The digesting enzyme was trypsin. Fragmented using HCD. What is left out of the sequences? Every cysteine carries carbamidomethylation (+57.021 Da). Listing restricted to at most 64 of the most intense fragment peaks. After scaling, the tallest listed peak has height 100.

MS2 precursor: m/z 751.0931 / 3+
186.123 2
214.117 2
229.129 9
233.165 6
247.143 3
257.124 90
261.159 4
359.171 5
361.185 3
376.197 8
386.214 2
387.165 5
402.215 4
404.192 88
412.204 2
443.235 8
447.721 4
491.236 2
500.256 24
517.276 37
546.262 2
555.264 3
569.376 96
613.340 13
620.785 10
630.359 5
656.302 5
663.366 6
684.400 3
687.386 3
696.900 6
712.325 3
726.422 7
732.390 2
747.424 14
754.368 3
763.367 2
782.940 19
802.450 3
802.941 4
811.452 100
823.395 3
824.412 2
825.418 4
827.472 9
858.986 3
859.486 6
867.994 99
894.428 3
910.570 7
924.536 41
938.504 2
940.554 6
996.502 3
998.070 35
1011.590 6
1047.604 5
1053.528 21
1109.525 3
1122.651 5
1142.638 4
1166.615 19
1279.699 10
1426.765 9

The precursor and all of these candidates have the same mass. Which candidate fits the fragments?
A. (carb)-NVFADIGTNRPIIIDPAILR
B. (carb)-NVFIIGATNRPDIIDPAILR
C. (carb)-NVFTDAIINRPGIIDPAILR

B - (carb)-NVFIIGATNRPDIIDPAILR. Totals of matched b and y ions: 8 for A, 17 for B and 8 for C.

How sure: 0.99
Ion assignments:
mz,ion
229.129,a2
233.165,int. FI-CO
247.143,int. VF
257.124,b2
261.159,int. FI
376.197,a3
387.165,b3-NH3
404.192,b3
443.235,int. ATNR
517.276,b4
569.376,y5
630.359,b5
684.400,y6
687.386,b6
696.900,y12^2+
747.424,y13^2+
782.940,y14^2+
802.450,y15-H2O^2+
802.941,y15-NH3^2+
811.452,y15^2+
858.986,y16-H2O^2+
859.486,y16-NH3^2+
867.994,y16^2+
910.570,y8
924.536,y17^2+
998.070,y18^2+
1047.604,y19^2+
1122.651,y10